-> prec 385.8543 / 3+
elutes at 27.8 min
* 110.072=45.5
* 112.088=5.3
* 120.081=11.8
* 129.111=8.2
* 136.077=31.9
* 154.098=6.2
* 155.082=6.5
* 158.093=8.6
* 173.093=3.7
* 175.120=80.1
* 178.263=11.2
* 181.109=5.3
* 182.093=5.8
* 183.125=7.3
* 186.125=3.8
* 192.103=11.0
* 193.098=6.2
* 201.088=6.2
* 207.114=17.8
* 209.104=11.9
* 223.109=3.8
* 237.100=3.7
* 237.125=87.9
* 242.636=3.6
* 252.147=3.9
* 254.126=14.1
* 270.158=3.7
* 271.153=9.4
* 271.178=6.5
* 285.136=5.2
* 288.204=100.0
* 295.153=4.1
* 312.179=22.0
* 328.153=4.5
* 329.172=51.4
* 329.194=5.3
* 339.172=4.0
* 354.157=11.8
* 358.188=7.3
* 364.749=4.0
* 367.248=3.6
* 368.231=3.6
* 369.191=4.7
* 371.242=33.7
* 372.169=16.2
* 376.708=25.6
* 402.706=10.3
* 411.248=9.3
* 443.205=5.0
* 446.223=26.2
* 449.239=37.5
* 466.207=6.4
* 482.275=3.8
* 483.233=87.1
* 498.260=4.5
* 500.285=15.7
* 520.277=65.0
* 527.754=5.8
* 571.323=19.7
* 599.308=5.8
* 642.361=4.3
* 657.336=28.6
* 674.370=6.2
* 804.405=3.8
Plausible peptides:
1. TYSFHAHHR (0.99)
Matched intensity: 54%; Bond coverage: 8 of 8; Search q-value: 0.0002; Precursor neutral mass: 1154.541 Da; Residues the ladder does not order: none
Annotation:
- a2, 237.125
- y1, 175.120
- y4, 520.277
- y5²⁺, 329.172
- Imm-H, 110.072
- y3, 449.239
- Imm-Y, 136.077
- y5, 657.336
- y7²⁺, 446.223
- y2, 312.179
- internal-SFH, 372.169
- internal-HA, 209.104
- internal-SFH-H2O, 354.157
- Imm-F, 120.081
- y6²⁺, 402.706
- y1-NH3, 158.093
- y8²⁺, 527.754
- internal-HA-CO, 181.109
- Imm-R-NH3, 112.088
- internal-FH, 285.136
- internal-SFHA, 443.205
- y2-NH3, 295.153
- y6, 804.405

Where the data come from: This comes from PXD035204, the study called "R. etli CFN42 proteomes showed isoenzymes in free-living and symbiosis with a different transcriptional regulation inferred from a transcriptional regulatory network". The sample under study is from Rhizobium etli CFN 42. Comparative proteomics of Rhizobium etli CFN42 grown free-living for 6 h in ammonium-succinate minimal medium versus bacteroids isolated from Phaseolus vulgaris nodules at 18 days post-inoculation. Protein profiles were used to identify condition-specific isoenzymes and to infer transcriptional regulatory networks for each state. Experimental condition: strain: CFN42; material: bacteroids from root nodules; setting: symbiosis with Phaseolus vulgaris; time: 18 days post-inoculation. Digestion enzyme: trypsin. Acquisition: HCD on LTQ.